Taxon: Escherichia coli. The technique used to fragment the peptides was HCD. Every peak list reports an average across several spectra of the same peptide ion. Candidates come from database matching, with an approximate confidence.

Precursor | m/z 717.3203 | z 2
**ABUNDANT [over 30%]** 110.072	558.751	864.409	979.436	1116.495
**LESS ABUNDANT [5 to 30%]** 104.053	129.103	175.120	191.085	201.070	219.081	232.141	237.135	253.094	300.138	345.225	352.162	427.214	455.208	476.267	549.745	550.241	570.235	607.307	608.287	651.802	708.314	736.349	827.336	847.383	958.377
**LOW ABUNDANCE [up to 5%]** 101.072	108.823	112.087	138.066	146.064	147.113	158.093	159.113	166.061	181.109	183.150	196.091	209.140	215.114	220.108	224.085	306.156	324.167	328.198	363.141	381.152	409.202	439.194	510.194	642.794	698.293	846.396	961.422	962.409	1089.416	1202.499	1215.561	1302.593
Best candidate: MSVHDQEMMIGR
P(correct): 0.99
PTMs: none
Molecular formula: C57H96N18O19S3
Explained intensity: 94%
Residues whose order the peaks leave open: none
Ions assigned: immonium Q 101.072, immonium M 104.053, immonium H 110.072, immonium R-NH3 112.087, y1-NH3 158.093, y1 175.120, a2 191.085, b2-H2O 201.070, internal-VH-CO 209.140, y2-NH3 215.114, b2 219.081, y2 232.141, internal-VH 237.135, internal-HD 253.094, b3-H2O 300.138, internal-SVH-H2O 306.156, internal-SVH 324.167, y3-NH3 328.198, y3 345.225, internal-VHD 352.162, internal-HDQ 381.152, a4 427.214, internal-SVHD 439.194, b4 455.208, y4 476.267, internal-HDQE 510.194, y9-H2O²⁺ 549.745, y9-NH3²⁺ 550.241, y9²⁺ 558.751, b5 570.235, y5 607.307, y10²⁺ 608.287, y11-H2O²⁺ 642.794, y11²⁺ 651.802, b6 698.293, precursor-H2O²⁺ 708.314, y6 736.349, b7 827.336, y7-H2O 846.396, y7-NH3 847.383, y7 864.409, b8 958.377, y8-H2O 961.422, y8-NH3 962.409, y8 979.436, b9 1089.416, y9 1116.495, b10 1202.499, y10 1215.561, y11 1302.593